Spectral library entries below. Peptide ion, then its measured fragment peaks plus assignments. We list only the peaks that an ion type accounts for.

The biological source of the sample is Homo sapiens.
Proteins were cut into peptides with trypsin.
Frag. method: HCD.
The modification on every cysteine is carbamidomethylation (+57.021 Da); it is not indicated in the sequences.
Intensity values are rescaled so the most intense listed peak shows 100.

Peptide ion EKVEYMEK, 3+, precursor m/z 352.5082
129.103 46 y(1)-H2O
130.087 19 y(1)-NH3
136.076 100 imm. Y
147.113 36 y(1)
229.119 3 internal VE
233.096 9 internal ME-CO
240.135 51 b(2)-H2O
258.145 61 b(2)
261.092 6 internal ME
267.117 8 internal YM-CO
276.156 33 y(2)
285.634 4 y(4)(2+)
295.111 5 internal YM
339.204 51 b(3)-H2O
357.214 6 b(3)
407.197 60 y(3)
468.247 24 b(4)-H2O
570.260 21 y(4)
631.309 8 b(5)-H2O
681.292 6 y(5)-H2O
Match confidence: confident, 99%